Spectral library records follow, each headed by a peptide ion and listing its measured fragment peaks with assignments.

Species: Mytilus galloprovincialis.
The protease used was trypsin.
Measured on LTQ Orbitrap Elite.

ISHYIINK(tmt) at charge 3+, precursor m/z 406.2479
102.054 3
110.071 68 imm(H)
120.081 13
136.076 24 imm(Y)
154.159 3
167.093 4
175.119 6
179.093 4
188.159 4
195.088 3
197.103 12
207.088 5
208.071 5
225.098 54
230.170 71 cleaved tag
249.160 5
251.248 28
253.093 7
253.254 45
255.248 28
255.261 26
257.255 53
259.262 34
259.274 30
261.268 53
273.135 16
276.182 11
301.130 13
302.161 11
308.172 3
310.187 3 a3
313.243 4
320.172 47 b3-H2O
330.271 5
331.254 3
338.183 100 b3
367.229 8
370.151 3 int(SHY-H2O)
375.274 3
376.276 59 y1
386.218 3
386.260 3
388.162 35 int(SHY)
396.205 5
414.213 4 int(HYI)
416.156 5
457.297 4
468.279 3
473.251 39 a4
473.293 17 y2-NH3
473.324 21
483.236 3 b4-H2O
489.315 3
490.319 93 y2
496.271 14
501.246 36 b4
501.287 14
586.335 3 a5
586.377 5 y3-NH3
603.403 12 y3
614.329 5 b5
716.485 4 y4
879.542 3
1229.860 3
Confidence: 99%